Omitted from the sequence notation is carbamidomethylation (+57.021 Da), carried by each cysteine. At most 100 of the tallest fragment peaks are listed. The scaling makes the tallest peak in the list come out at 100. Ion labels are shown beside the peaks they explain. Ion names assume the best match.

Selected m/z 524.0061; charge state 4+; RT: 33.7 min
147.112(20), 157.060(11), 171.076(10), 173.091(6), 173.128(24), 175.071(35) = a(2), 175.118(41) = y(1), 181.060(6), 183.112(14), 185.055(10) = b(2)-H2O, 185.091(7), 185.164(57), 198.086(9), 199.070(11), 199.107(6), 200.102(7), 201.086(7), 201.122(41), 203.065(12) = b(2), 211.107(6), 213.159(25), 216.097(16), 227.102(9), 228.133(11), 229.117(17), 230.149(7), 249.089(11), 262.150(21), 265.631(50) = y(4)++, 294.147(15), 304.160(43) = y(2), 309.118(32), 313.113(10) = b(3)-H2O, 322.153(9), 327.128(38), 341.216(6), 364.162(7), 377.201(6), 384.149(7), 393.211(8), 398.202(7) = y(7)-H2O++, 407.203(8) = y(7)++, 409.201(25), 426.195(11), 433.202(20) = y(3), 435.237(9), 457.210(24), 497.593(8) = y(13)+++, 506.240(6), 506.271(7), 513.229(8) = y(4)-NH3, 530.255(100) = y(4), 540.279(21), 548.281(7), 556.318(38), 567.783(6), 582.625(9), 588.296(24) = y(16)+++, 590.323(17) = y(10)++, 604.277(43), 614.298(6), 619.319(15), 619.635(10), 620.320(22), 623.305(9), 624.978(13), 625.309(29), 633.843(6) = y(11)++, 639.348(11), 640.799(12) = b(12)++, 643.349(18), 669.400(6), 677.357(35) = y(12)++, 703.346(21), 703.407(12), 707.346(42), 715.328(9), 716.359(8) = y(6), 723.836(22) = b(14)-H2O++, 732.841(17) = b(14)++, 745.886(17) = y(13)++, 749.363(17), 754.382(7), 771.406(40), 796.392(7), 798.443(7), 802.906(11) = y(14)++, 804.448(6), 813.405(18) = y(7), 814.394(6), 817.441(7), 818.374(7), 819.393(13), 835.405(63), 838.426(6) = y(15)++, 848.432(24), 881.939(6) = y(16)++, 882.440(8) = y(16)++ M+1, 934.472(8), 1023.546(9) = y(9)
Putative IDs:
1) DSQSANHSSRPLPSVPEER (prob. 99%)
Mods: none | Precursor mass error: +0.9 ppm | Matched intensity: 33% | Bonds covered: 16 of 18 | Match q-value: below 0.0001

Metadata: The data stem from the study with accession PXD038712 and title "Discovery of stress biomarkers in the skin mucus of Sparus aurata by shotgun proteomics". Species sampled: Sparus aurata. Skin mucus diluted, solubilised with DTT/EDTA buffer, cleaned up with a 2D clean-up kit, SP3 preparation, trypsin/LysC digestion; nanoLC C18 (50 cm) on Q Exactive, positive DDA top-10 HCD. Cleaved with trypsin. MS used: Q Exactive.